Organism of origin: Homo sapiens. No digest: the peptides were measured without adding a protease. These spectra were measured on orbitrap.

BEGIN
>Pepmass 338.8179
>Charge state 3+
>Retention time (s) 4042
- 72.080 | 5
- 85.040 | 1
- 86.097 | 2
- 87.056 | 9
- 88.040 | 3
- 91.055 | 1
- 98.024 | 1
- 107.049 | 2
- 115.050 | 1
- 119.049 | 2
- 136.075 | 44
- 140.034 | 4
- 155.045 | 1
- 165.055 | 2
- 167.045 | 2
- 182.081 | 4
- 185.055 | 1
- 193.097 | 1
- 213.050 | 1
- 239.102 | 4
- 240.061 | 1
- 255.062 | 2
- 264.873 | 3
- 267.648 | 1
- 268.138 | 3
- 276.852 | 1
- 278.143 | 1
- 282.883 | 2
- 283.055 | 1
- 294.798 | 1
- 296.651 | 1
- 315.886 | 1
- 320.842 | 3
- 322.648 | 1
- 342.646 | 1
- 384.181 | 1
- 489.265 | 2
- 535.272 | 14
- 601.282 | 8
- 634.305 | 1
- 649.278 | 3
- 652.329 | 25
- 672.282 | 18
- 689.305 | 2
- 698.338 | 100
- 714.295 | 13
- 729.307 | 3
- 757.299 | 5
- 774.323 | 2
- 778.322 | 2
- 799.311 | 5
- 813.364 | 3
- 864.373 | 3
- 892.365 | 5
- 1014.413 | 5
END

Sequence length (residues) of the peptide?
The peptide is 9 residues long.

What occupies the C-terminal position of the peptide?
The residue is tyrosine (Y).

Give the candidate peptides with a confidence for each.
NSDSNLTTY
Estimated probability: 90%

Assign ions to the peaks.
182.08	y1
384.18	y3
698.34	y6
813.36	y7
185.06	b2-NH3
714.30	b7-H2O
87.06	a1
86.10	imm. L/I
88.04	imm. D
136.08	imm. Y

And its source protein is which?
Roundabout homolog 1 (ROBO1, Q9Y6N7), residues 1001 to 1009.

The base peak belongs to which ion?
The peak at m/z 698.338 is the ion y6, which here means the last 6 residues (SNLTTY), charge 1+.

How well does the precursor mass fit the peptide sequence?
A theoretical m/z of 338.8173 puts the error at +1.7 ppm.